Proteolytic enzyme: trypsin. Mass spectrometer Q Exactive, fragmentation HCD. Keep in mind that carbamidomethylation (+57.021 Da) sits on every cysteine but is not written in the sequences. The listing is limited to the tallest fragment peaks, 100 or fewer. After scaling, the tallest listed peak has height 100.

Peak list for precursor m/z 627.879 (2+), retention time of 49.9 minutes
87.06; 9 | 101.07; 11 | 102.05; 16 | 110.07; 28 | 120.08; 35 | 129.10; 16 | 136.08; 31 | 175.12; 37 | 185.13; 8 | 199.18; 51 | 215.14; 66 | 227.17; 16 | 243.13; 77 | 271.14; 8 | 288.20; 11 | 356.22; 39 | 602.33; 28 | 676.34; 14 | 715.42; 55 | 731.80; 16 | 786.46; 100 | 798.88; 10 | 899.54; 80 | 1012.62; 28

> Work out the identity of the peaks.
y6 (786.46); y7 (899.54); b2 (243.13); a2 (215.14); y5 (715.42); LI-28 internal (199.18); b3 (356.22); y1 (175.12); y8 (1012.62); y4 (602.33); LI internal (227.17); a1 (102.05); immonium N (87.06); LA internal (185.13)

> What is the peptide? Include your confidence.
ELILAIK[GG]NAR 99%

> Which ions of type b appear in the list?
b2 and b3.

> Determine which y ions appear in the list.
y1, y4, y5, y6, y7 and y8.

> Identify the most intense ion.
Ion: y6. m/z: 786.46. Corresponds to the last 6 residues (AIKNAR), charge 1+.